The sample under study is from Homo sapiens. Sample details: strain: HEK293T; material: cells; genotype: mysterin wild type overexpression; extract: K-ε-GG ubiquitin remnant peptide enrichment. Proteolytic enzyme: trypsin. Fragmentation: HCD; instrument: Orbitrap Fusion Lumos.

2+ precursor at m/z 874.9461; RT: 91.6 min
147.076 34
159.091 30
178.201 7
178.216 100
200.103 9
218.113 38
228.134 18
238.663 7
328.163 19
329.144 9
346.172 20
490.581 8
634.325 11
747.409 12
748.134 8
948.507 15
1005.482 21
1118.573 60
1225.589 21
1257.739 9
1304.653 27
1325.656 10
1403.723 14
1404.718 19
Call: IK(gg)DYLEELWVQAQ 99%
Modifications: a diglycine remnant of ubiquitin on K2; Theoretical neutral mass: 1747.8781 Da; Precursor error: -0.3 ppm; Bond coverage: 8 of 12; Taxon: Homo sapiens; Residues the ladder does not order: I1-Y4
Labelled peaks:
147.076 34 y1
159.091 30 immonium W
178.201 7 unassigned
178.216 100 unassigned
200.103 9 y2-H2O
218.113 38 y2
228.134 18 internal-VQ
238.663 7 unassigned
328.163 19 y3-H2O
329.144 9 y3-NH3
346.172 20 y3
490.581 8 unassigned
634.325 11 b4
747.409 12 b5
748.134 8 unassigned
948.507 15 unassigned
1005.482 21 b7
1118.573 60 b8
1225.589 21 unassigned
1257.739 9 unassigned
1304.653 27 b9
1325.656 10 unassigned
1403.723 14 b10
1404.718 19 b10+i